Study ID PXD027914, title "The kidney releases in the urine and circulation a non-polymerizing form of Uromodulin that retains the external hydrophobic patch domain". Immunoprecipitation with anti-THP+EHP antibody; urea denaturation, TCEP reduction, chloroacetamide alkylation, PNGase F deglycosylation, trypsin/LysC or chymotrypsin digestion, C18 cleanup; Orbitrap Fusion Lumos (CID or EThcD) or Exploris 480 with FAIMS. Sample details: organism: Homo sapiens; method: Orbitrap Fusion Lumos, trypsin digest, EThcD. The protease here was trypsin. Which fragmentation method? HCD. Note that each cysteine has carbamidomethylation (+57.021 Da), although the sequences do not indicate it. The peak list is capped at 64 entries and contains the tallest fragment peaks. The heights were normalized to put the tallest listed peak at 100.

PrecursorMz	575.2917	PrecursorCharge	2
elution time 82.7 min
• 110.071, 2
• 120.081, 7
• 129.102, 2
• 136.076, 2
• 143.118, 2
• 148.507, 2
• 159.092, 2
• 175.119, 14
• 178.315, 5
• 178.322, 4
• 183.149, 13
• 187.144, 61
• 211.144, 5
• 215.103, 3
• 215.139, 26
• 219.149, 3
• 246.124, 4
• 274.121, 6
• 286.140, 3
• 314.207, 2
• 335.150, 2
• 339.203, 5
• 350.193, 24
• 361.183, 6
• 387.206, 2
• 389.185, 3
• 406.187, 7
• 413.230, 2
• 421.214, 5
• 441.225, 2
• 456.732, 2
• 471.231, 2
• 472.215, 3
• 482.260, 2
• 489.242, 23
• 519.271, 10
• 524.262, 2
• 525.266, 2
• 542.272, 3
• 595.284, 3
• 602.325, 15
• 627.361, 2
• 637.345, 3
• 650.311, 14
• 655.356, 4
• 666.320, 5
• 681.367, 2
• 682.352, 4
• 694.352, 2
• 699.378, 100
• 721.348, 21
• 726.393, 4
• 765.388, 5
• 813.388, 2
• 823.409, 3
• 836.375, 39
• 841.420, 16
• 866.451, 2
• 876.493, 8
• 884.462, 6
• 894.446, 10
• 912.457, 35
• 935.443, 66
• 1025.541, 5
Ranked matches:
1) TIVDAMLACR (prob. 0.99)
Modified residues: only the fixed ones; Molecular formula: C47H84N14O15S2; Theoretical neutral mass: 1148.5682 Da; Backbone bonds with an ion: 8 of 9; Residues the ladder does not order: T1-I2
Labelled peaks: 175.12 -> y1 | 187.14 -> a2 | 215.10 -> VD internal | 215.14 -> b2 | 286.14 -> VDA internal | 314.21 -> b3 | 335.15 -> y2 | 387.21 -> AMLA internal | 406.19 -> y3 | 482.26 -> b5-H2O | 519.27 -> y4 | 650.31 -> y5 | 721.35 -> y6 | 836.38 -> y7 | 935.44 -> y8
Probably mixed in: FVGHTLADAIPLQADR [z=3] - 361.18 -> y3 | 441.23 -> b4 | 489.24 -> y4 | 542.27 -> b5 | 602.33 -> y5 | 655.36 -> b6 | 699.38 -> y6 | 726.39 -> b7 | 841.42 -> b8 | 912.46 -> b9 | 1025.54 -> b10